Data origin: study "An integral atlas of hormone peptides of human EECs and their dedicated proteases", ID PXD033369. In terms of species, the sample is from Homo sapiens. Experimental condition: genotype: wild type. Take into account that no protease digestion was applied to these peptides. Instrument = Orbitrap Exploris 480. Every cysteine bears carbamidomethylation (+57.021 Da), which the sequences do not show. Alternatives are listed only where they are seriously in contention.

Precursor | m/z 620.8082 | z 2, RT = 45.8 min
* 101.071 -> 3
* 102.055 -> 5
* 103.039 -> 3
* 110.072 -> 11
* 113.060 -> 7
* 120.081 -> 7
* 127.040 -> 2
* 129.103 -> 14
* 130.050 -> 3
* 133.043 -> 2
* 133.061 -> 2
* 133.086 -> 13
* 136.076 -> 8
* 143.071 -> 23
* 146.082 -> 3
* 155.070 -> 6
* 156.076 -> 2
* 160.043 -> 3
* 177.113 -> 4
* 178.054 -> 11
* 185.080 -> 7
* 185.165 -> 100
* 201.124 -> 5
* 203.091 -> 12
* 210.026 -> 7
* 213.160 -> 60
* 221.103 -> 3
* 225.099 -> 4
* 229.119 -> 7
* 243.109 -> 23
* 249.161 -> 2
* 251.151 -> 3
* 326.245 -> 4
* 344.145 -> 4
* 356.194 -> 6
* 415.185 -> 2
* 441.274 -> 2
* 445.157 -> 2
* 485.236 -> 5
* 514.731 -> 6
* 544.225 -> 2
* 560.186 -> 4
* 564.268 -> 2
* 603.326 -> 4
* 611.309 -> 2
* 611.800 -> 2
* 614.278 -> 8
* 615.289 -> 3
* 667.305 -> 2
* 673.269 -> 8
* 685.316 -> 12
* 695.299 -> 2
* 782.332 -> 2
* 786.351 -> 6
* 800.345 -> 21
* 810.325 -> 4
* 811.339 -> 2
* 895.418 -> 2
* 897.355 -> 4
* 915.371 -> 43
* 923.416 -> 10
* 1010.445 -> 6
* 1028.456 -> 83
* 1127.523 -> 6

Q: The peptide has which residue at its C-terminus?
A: It is serine (S).

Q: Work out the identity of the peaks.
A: [(243.109, "y2 +HS"), (356.194, "y3 +I"), (485.236, "y4 +E"), (614.278, "y5 +E"), (685.316, "y6 +A"), (800.345, "y7 +D"), (915.371, "y8 +D"), (1028.456, "y9 +L"), (514.731, "y9^2+"), (1127.523, "y10 +V"), (564.268, "y10^2+"), (213.160, "b2 +LV"), (326.245, "b3 +L"), (441.274, "b4 +D"), (225.099, "y2-H2O"), (667.305, "y6-H2O"), (782.332, "y7-H2O"), (897.355, "y8-H2O"), (1010.445, "y9-H2O"), (185.165, "a2"), (611.800, "prec-H2O^2+"), (201.124, "LD-CO internal"), (229.119, "LD internal"), (251.151, "IH internal"), (344.145, "LDD internal"), (415.185, "LDDA internal"), (445.157, "DAEE internal"), (102.055, "immonium E"), (110.072, "immonium H")]

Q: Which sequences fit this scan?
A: {"LVLDDAEEIHS": "99%"}